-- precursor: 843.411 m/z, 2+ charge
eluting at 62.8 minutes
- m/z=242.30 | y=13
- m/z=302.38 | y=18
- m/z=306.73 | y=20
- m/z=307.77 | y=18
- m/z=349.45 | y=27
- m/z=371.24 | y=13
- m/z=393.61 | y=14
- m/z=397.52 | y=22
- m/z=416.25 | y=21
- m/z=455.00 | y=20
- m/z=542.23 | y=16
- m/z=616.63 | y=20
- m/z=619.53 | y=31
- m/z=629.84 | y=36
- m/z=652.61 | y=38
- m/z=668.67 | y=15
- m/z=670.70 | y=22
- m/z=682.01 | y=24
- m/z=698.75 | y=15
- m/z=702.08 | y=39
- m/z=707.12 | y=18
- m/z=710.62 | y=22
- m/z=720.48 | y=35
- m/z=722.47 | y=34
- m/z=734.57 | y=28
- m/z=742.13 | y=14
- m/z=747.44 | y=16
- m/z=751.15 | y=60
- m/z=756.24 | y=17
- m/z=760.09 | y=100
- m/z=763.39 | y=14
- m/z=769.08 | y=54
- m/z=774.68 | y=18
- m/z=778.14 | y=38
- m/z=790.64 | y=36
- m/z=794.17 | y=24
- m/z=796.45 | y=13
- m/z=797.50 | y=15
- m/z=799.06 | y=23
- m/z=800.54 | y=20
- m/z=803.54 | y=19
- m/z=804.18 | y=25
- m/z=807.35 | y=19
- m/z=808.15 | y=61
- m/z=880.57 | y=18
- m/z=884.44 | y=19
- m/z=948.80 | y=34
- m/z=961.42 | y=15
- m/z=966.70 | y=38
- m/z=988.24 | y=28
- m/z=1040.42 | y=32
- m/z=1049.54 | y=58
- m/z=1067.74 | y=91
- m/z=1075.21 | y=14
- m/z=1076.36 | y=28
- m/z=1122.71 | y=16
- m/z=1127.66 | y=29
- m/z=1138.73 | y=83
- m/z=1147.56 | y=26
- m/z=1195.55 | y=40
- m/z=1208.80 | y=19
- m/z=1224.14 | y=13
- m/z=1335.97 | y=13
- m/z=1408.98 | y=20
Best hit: SLSHQGPTGTTAGGSSQL
Assignment confidence: firm
Other candidates: n/a
Modified residues: none
Calculated monoisotopic mass: 1684.8016 Da
Observed mass: 1684.807 Da
Order taken from the database: S1-T10, G14-S15, S16-Q17
Fragment assignments:
619.53: y7
720.48: y8
966.70: b10
1067.74: b11
1138.73: b12
1195.55: b13
670.70: b15^2
778.14: b17^2
242.30: y2-H2O
803.54: y9-H2O
790.64: b8-H2O
1049.54: b11-H2O

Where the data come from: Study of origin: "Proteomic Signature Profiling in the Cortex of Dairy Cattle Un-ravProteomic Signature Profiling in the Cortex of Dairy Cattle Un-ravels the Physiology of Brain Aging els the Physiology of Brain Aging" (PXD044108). Origin (species): Bos taurus. Conditions of this sample: material: brain cortex; health: healthy; treatment: adult (7-12 years). The peptides come from proteins digested with trypsin. Acquisition details: instrument LTQ Orbitrap, fragmentation CID. MS2 resolution: low (0.5 m/z tolerance).